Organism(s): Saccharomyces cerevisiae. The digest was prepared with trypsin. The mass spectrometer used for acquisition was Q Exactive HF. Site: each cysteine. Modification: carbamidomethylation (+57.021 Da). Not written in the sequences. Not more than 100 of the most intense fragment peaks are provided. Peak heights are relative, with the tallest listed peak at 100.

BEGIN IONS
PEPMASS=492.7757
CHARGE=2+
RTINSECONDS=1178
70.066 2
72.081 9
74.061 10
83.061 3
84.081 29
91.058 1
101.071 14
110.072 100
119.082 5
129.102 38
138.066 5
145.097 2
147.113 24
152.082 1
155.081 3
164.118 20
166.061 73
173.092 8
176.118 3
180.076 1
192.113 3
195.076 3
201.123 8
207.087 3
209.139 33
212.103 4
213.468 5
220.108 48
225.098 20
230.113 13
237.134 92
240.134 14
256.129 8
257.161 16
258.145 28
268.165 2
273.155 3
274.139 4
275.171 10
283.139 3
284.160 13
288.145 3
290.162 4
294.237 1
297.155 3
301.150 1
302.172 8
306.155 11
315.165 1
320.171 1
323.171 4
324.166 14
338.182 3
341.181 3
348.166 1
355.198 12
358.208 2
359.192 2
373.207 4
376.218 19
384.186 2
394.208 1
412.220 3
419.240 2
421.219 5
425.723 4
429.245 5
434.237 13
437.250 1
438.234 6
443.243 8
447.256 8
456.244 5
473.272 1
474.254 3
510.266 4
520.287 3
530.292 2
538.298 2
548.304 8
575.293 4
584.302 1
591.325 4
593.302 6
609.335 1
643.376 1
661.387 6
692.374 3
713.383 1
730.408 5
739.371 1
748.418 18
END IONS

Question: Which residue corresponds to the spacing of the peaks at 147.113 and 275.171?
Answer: They sit 128.058 apart, and that matches glutamine (Q) (residue mass 128.059).

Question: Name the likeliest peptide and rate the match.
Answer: VHSLTATQK, confident, 99%

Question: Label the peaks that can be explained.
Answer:
immonium H 110.072
b2 237.134
y1-H2O 129.102
a2 209.139
immonium K-NH3 84.081
y2-NH3 258.145
y1 147.113
internal-HS 225.098
y3 376.218
y7 748.418
y2-H2O 257.161
b3 324.166
immonium Q 101.071
y8-H2O^2+ 434.237
internal-SLT-H2O 284.160
internal-TQ 230.113
b3-H2O 306.155
y2 275.171
immonium T 74.061
immonium V 72.081
internal-TAT-H2O 256.129
y8^2+ 443.243
y5 548.304
y4 447.256
internal-TA 173.092
internal-SL 201.123
internal-SLT 302.172
y6 661.387
y7-H2O 730.408
y4-H2O 429.245
internal-TAT 274.139
b6-H2O 591.325
internal-TQ-H2O 212.103
internal-SLTA 373.207
b5-H2O 520.287
internal-ATQ-H2O 283.139
internal-TA-H2O 155.081
internal-HSL 338.182
internal-HS-H2O 207.087
b7-H2O 692.374
b4-H2O 419.240
y5-H2O 530.292
y3-NH3 359.192
b5 538.298
internal-TA-CO 145.097
y3-H2O 358.208
b6 609.335
internal-HSL-H2O 320.171
y6-H2O 643.376
internal-ATQ 301.150
b4 437.250

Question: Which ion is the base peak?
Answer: Assignment for m/z 110.072: immonium H, i.e. the immonium ion of histidine.

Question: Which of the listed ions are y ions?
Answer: y1, y2, y3, y4, y5, y6, y7 and y8.

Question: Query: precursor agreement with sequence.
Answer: The theoretical value, m/z 492.7773, yields a relative error of -3.2 ppm.